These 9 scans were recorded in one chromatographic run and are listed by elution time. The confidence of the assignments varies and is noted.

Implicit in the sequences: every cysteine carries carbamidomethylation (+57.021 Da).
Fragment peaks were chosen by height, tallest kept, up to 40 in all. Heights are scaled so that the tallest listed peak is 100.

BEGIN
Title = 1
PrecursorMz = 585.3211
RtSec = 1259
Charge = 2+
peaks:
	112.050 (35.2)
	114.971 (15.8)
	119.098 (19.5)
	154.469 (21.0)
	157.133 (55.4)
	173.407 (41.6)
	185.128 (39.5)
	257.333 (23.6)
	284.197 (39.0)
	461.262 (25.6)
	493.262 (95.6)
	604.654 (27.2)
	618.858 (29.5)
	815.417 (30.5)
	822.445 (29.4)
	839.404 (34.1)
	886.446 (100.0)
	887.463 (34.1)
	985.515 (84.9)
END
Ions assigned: 886.446 y8 | 985.515 y9 | 493.262 y9 2+ | 185.128 b2 | 284.197 b3 | 839.404 b8 | 822.445 y8-CH4SO | 461.262 y9-CH4SO 2+ | 157.133 a2
First choice: AIVAM[Oxidation]EAHLAK
Reliability: strong

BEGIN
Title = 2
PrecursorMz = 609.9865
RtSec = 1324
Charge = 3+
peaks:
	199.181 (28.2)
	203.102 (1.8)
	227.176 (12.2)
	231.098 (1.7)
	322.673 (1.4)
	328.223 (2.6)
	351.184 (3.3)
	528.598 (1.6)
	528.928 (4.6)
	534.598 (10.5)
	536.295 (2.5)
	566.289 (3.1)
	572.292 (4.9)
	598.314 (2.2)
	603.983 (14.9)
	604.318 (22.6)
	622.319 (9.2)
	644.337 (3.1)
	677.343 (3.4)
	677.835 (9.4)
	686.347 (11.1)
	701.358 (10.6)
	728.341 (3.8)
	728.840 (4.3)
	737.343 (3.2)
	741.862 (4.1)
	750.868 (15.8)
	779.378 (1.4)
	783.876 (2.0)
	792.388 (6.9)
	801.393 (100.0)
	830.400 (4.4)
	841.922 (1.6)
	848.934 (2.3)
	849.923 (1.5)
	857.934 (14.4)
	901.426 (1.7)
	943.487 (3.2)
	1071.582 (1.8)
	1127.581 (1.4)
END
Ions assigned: 644.337 y5 | 322.673 y5 2+ | 701.358 y6 | 351.184 y6 2+ | 830.400 y7 | 943.487 y8 | 1071.582 y9 | 536.295 y9 2+ | 622.319 y11 2+ | 686.347 y12 2+ | 750.868 y13 2+ | 801.393 y14 2+ | 534.598 y14 3+ | 857.934 y15 2+ | 572.292 y15 3+ | 227.176 b2 | 328.223 b3 | 677.343 y12-H2O 2+ | 677.835 y12-NH3 2+ | 741.862 y13-H2O 2+ | 792.388 y14-H2O 2+ | 848.934 y15-H2O 2+ | 199.181 a2 | 603.983 parent-H2O 3+ | 604.318 parent-NH3 3+ | 203.102 internal TE-CO | 231.098 internal TE
First choice: LLTEQGDKLEGPERDK
Reliability: very strong

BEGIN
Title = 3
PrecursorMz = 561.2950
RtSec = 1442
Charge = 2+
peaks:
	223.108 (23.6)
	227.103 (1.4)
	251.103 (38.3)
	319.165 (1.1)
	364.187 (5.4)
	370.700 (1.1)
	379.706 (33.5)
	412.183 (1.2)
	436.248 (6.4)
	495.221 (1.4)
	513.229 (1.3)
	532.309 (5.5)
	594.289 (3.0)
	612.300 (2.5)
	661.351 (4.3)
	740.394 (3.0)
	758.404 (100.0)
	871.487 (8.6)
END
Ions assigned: 532.309 y6 | 661.351 y7 | 758.404 y8 | 379.706 y8 2+ | 871.487 y9 | 436.248 y9 2+ | 251.103 b2 | 364.187 b3 | 740.394 y8-H2O | 370.700 y8-H2O 2+ | 223.108 a2 | 227.103 internal PE | 412.183 internal PEGGA | 513.229 internal PEGGAT
First choice: SYIPEGGATVK
Reliability: strong

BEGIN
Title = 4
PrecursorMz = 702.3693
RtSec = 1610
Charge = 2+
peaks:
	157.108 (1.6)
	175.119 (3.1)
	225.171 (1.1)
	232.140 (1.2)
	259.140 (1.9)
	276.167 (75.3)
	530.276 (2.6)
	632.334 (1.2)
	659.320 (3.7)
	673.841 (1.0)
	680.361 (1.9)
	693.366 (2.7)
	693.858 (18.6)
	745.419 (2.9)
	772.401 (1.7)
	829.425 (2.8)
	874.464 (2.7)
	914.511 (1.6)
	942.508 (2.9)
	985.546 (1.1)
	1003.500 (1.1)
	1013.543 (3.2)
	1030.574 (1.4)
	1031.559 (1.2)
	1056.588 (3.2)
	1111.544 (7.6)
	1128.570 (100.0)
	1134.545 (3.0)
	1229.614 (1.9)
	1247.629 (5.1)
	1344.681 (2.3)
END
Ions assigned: 175.119 y1 | 276.167 y2 | 632.334 y6 | 745.419 y7 | 874.464 y8 | 1003.500 y9 | 1134.545 y10 | 1247.629 y11 | 530.276 b4 | 659.320 b5 | 772.401 b6 | 829.425 b7 | 942.508 b8 | 1013.543 b9 | 1128.570 b10 | 1229.614 b11 | 157.108 y1-H2O | 259.140 y2-NH3 | 1111.544 b10-NH3 | 914.511 a8 | 985.546 a9 | 693.366 parent-H2O 2+ | 693.858 parent-NH3 2+
First choice: RIMEEIGIADTR
Reliability: very strong

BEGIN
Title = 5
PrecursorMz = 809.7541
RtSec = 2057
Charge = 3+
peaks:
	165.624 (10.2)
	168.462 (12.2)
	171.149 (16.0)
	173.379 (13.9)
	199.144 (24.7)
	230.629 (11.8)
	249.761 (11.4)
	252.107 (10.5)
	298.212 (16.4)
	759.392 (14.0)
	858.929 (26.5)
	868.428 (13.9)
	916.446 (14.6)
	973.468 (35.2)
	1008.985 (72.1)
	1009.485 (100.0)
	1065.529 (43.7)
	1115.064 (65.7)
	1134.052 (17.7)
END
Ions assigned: 858.929 y15 2+ | 916.446 y16 2+ | 973.468 y17 2+ | 1008.985 y18 2+ | 1065.529 y19 2+ | 1115.064 y20 2+ | 199.144 b2 | 298.212 b3 | 171.149 a2 | 1009.485 y18 2+ iso1
First choice: VVVLANDAELASNVEQESLDRR
Reliability: strong

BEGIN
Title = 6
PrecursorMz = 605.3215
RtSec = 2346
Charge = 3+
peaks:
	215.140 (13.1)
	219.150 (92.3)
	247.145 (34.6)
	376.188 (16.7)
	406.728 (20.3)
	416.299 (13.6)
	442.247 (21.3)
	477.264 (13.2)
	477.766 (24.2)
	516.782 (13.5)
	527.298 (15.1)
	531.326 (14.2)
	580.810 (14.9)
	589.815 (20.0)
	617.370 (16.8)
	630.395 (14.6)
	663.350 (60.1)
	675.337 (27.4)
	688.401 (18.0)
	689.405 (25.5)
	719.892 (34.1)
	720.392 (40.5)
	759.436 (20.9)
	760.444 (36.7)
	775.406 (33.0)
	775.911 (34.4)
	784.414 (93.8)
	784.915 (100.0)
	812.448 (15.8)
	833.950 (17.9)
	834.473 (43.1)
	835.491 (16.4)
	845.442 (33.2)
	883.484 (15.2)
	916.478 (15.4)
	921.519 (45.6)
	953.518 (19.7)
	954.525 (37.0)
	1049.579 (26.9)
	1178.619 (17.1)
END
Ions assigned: 416.299 y3 | 531.326 y4 | 630.395 y5 | 921.519 y8 | 1049.579 y9 | 1178.619 y10 | 589.815 y10 2+ | 663.350 y11 2+ | 719.892 y12 2+ | 784.414 y13 2+ | 833.950 y14 2+ | 247.145 b2 | 376.188 b3 | 760.444 y6-NH3 | 516.782 y9-NH3 2+ | 580.810 y10-H2O 2+ | 775.406 y13-H2O 2+ | 219.150 a2 | 720.392 y12 2+ iso1 | 775.911 y13-H2O 2+ iso1 | 784.915 y13 2+ iso1
First choice: FVELFEQSGFVDLKR
Reliability: very strong

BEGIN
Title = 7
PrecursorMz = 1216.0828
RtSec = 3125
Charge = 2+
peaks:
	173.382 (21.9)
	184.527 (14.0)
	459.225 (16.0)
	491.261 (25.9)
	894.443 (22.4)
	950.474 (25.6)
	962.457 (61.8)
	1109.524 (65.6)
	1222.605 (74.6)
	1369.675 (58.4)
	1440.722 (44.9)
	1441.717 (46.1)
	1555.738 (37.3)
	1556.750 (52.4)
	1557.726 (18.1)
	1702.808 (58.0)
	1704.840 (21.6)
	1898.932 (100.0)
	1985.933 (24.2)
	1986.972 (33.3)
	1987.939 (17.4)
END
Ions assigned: 491.261 y4 | 962.457 y8 | 1109.524 y9 | 1222.605 y10 | 1369.675 y11 | 1440.722 y12 | 1555.738 y13 | 1702.808 y14 | 1898.932 y16 | 459.225 internal PVFD | 1441.717 y12 iso1 | 1556.750 y13 iso1
First choice: TGVGMSPVFDAFLFNDEITQSR
Reliability: strong

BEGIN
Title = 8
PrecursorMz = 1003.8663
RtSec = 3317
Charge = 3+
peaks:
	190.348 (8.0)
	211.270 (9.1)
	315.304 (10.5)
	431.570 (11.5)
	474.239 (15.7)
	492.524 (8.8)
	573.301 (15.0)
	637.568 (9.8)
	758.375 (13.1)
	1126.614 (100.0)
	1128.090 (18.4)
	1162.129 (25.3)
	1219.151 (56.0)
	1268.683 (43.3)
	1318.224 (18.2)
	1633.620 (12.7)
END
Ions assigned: 1126.614 y21 2+ | 1162.129 y22 2+ | 1219.151 y23 2+ | 1268.683 y24 2+ | 1318.224 y25 2+ | 474.239 b5 | 573.301 b6
First choice: AGVM[Oxidation]VVNAPQSNIISAAEHTMALLLSLSR
Reliability: weak

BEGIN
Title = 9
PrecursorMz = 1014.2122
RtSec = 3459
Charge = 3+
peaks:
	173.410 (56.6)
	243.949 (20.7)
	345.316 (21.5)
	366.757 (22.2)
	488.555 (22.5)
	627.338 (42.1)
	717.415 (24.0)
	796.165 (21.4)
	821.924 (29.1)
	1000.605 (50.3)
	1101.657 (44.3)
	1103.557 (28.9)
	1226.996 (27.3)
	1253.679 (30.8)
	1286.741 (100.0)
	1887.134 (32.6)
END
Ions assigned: 717.415 y7 | 1000.605 y10 | 1101.657 y11 | 1286.741 y13 | 1253.679 b12
First choice: VVTPTQASNIELMAEGIGQTGLLVVEAATK
Reliability: weak

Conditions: Source organism: Ferrimicrobium acidiphilum DSM 19497. Sample details: strain: DSM 19497; material: cells. Peptides were generated by digestion with trypsin. Precursors were fragmented using HCD; instrument: Orbitrap Fusion.